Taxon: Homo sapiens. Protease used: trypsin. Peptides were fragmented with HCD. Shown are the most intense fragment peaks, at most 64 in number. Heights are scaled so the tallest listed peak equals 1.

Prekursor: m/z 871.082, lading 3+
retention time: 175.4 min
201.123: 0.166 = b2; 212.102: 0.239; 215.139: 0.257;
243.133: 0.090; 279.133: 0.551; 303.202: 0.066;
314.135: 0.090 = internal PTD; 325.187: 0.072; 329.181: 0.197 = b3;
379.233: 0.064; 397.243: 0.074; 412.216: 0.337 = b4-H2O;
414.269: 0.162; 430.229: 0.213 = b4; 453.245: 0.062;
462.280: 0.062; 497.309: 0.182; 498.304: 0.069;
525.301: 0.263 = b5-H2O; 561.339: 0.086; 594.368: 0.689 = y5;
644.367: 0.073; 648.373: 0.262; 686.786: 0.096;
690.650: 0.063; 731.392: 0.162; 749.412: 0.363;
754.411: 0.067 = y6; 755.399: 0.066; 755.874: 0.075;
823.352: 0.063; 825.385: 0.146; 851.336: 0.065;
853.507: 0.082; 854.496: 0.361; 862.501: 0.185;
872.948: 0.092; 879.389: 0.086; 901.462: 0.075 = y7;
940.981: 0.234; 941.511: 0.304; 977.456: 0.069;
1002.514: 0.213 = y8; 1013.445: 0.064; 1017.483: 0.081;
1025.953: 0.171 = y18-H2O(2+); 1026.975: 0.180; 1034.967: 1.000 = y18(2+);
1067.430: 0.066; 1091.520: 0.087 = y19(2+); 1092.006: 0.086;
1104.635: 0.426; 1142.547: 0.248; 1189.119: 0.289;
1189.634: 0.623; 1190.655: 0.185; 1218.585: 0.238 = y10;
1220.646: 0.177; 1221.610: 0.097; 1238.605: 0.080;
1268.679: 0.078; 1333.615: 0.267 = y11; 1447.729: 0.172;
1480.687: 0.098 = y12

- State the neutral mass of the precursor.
  With 1.00728 as the proton mass, (m/z − 1.00728) × 3 = 2610.224 Da.

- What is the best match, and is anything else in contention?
  - SLQTLPTDSSTFDTDTFC(+57.02)PPRPK (confidence 0.99)

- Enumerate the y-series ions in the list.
  y5, y6, y7, y8, y10, y11, y12, y18 and y19.

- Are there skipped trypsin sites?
  No, none.

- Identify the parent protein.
  Mitochondrial dynamics protein MIEF1 (MIEF1, Q9NQG6), residues 94 to 116.

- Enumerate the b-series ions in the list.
  b2, b3 and b4.